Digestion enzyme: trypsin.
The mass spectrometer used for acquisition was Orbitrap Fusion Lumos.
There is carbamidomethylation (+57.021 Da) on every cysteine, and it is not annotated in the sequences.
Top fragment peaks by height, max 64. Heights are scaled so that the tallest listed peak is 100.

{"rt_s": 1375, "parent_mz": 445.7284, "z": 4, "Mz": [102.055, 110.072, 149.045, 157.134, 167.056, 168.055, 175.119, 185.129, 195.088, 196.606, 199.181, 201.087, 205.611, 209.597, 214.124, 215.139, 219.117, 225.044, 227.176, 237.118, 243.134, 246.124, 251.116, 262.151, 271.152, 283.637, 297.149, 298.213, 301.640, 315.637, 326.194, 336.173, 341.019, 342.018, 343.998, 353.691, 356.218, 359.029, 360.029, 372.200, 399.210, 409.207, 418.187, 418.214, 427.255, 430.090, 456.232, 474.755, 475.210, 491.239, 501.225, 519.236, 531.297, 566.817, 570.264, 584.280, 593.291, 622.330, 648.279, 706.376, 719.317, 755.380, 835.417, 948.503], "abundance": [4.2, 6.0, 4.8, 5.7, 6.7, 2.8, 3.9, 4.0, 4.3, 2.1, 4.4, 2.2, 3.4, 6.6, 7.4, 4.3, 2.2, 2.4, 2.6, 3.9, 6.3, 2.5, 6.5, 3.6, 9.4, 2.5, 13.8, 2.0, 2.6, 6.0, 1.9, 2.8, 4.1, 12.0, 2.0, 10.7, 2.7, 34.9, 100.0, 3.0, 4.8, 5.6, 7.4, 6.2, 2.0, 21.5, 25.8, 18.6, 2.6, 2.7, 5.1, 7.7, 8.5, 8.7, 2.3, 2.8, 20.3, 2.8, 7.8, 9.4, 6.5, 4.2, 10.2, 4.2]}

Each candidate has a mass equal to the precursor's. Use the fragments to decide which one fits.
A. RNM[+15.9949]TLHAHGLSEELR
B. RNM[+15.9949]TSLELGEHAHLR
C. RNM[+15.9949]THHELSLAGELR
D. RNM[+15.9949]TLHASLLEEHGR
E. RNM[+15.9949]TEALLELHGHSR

Option: E; peptide: RNM[+15.9949]TEALLELHGHSR. Totals of matched b and y ions: 6 for A, 6 for B, 6 for C, 6 for D and 21 for E.

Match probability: 99%
Annotation: {"y1": 175.119, "y2": 262.151, "y3": 399.210, "y4": 456.232, "y5": 593.291, "y5++": 297.149, "y6": 706.376, "y6++": 353.691, "y7": 835.417, "y7++": 418.214, "y8": 948.503, "y8++": 474.755, "y9++": 531.297, "y10++": 566.817, "y13++": 755.380, "b2": 271.152, "b3": 418.187, "b3++": 209.597, "b4": 519.236, "b5": 648.279, "b6": 719.317, "y7-H2O++": 409.207, "y11-H2O++": 622.330, "b3-NH3++": 201.087, "b4-H2O": 501.225, "b4-H2O++": 251.116, "b5-CH4SO": 584.280, "b5-H2O++": 315.637, "a4": 491.239, "AL-CO internal": 157.134, "AL internal": 185.129, "HG internal": 195.088, "LL-CO internal": 199.181, "LE-CO internal": 215.139, "LL internal": 227.176, "LE internal": 243.134, "ALL internal": 298.213, "LLE internal": 356.218, "EALL internal": 427.255, "imm(E)": 102.055, "imm(H)": 110.072}